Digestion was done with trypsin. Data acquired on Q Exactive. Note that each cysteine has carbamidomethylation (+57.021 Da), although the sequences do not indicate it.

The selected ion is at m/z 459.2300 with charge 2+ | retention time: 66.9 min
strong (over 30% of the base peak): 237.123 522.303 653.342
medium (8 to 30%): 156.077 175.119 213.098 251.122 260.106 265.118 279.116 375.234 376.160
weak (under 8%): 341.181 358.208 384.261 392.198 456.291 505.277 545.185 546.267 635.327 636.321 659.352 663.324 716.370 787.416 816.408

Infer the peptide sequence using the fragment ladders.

Converting the precursor at m/z 459.2300 (2+) to neutral mass gives 916.445 Da.

Series: y; read from: C-terminus; start: water plus a proton (19.018):
y1 175.119: +156.101 = R
y3 375.234: +200.115 = a gap that fits L/I + S, or T + V (order open)
y4 522.303: +147.069 = F
y5 653.342: +131.039 = M
y6 816.408: +163.066 = Y
Gap from the last y ion to MH+: 101.04 = T

The steps fix TYMF{200.115}R, where a mass stands for residues that they leave open.

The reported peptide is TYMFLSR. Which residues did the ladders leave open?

200.115 Da is LS, whose residues add up to 200.116.
Total: 916.448 Da calculated, 916.445 Da from the precursor.

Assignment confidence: 99%
Matched peaks: 175.119 y1, 375.234 y3, 522.303 y4, 653.342 y5, 816.408 y6, 265.118 b2, 358.208 y3-17, 505.277 y4-17, 635.327 y5-18, 636.321 y5-17, 237.123 a2, 251.122 int(MF-28), 279.116 int(MF), 392.198 int(MFL)